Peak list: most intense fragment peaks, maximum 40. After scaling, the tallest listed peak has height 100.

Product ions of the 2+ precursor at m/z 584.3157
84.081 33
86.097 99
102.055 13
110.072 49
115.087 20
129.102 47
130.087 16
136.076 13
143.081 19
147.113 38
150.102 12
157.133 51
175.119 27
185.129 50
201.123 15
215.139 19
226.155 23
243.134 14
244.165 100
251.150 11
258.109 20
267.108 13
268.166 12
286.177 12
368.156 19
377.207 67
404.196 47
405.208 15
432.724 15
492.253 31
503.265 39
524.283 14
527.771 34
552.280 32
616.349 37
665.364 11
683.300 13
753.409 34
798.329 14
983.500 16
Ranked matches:
  LATEHIVC[Carbamidomethyl]PK - 0.99
PTMs: carbamidomethylation on C8; Elemental formula: C51H86N14O15S; Precursor error: +4.3 ppm; Source protein: K Homology domain-containing protein (vgln-1, Q17832); Position in protein: 207-216; Protein's organism: Caenorhabditis elegans
Assigned peaks: 147.113 [y1], 244.165 [y2], 404.196 [y3], 503.265 [y4], 616.349 [y5], 753.409 [y6], 377.207 [y6^2+], 983.500 [y8], 492.253 [y8^2+], 527.771 [y9^2+], 185.129 [b2], 286.177 [b3], 552.280 [b5], 665.364 [b6], 129.102 [y1-H2O], 130.087 [y1-NH3], 226.155 [y2-H2O], 432.724 [y7-H2O^2+], 268.166 [b3-H2O], 157.133 [a2], 524.283 [a5], 251.150 [int(HI)], 267.108 [int(EH)], 368.156 [int(TEH)], 84.081 [imm. K-NH3], 86.097 [imm. L/I], 102.055 [imm. E], 110.072 [imm. H]

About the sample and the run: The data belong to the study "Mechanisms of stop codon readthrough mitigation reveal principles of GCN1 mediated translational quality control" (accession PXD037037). Organisms in this study: Caenorhabditis elegans and Homo sapiens. Protein digestion was performed with trypsin. Setup: Q Exactive HF, HCD.